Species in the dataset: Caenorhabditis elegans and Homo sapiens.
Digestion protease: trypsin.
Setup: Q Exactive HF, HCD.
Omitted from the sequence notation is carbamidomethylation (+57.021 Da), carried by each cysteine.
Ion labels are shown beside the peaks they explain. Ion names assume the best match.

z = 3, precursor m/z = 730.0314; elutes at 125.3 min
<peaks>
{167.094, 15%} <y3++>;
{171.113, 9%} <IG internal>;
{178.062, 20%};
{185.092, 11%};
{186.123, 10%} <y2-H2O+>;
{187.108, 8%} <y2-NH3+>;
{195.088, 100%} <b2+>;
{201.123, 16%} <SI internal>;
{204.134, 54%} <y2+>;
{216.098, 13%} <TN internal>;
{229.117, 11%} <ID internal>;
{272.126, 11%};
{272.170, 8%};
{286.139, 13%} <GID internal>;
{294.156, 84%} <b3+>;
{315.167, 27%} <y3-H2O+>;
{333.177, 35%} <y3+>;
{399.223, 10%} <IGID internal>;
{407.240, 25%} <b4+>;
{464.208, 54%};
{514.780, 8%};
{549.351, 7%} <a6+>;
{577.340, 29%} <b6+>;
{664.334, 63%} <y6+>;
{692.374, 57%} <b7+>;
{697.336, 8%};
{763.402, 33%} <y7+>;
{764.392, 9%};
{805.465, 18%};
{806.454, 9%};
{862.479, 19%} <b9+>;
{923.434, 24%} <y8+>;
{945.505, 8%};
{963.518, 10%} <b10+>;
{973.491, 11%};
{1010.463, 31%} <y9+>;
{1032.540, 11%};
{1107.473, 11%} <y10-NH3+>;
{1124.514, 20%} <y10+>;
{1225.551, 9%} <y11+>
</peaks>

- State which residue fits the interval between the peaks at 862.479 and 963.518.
  Observed difference: 101.039. Matching residue: threonine (T). Residue mass: 101.048.

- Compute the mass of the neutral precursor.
  2187.072 Da, calculated as (m/z − 1.00728) × 3.

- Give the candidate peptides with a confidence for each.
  {"GHVIGIDLGTTNSCVSIMEGK": "99%"}

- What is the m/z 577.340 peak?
  Peak at m/z 577.340, assigned b6+: the first 6 residues (GHVIGI), charge 1+.

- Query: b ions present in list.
  b2, b3, b4, b6, b7, b9 and b10.

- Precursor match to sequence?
  Referenced to the computed m/z of 730.0294, the error is +2.7 ppm.